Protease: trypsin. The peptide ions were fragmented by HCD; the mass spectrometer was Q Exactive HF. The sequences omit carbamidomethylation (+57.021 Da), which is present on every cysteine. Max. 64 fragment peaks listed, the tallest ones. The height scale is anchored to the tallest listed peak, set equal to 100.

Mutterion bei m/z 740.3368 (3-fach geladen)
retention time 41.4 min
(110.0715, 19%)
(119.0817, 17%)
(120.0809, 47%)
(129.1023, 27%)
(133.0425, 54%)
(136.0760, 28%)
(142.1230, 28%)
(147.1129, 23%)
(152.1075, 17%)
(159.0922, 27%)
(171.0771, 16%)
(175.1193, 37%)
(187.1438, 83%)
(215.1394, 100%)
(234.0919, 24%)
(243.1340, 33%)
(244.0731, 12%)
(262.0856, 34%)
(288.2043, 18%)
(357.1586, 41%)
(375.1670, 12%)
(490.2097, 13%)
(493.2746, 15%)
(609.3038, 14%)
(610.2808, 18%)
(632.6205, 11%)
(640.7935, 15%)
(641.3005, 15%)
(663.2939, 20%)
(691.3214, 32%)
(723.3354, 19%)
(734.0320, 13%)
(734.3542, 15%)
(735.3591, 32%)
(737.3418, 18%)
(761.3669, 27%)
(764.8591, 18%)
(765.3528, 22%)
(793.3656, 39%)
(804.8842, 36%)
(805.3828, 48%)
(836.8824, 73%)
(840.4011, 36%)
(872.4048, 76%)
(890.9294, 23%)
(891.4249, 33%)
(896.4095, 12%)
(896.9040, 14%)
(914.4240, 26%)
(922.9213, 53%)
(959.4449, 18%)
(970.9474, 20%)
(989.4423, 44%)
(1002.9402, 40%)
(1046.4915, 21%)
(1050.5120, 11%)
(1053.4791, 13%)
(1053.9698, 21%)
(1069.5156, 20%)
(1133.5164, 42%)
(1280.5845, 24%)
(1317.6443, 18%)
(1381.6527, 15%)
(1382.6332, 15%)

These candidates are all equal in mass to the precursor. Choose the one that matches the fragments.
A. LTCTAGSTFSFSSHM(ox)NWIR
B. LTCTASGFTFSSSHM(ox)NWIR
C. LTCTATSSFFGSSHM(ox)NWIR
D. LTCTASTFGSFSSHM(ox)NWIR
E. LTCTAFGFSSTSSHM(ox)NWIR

Candidate B: LTCTASGFTFSSSHM(ox)NWIR.

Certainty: 0.99
Identified fragments: [(215.1394, "b2"), (187.1438, "a2"), (872.4048, "y6"), (836.8824, "y14^2"), (133.0425, "C(cam) immonium"), (922.9213, "y16^2"), (805.3828, "y14-64^2 isotope"), (120.0809, "F immonium"), (1133.5164, "y9"), (357.1586, "b3-18"), (1002.9402, "y17^2"), (793.3656, "y13^2"), (175.1193, "y1"), (804.8842, "y14-64^2"), (262.0856, "TC internal"), (891.4249, "y16-64^2 isotope"), (691.3214, "b7"), (735.3591, "y5"), (761.3669, "y13-64^2"), (159.0922, "W immonium"), (914.4240, "y16-17^2"), (234.0919, "TC-28 internal"), (1280.5845, "y10"), (890.9294, "y16-64^2"), (1046.4915, "y8"), (970.9474, "y17-64^2"), (1069.5156, "y9-64"), (110.0715, "H immonium"), (959.4449, "y7"), (288.2043, "y2"), (1317.6443, "y11-64"), (764.8591, "y12^2"), (641.3005, "y10^2 isotope"), (1381.6527, "y11"), (640.7935, "y10^2"), (1053.4791, "y18^2"), (244.0731, "TC-18 internal"), (375.1670, "b3")]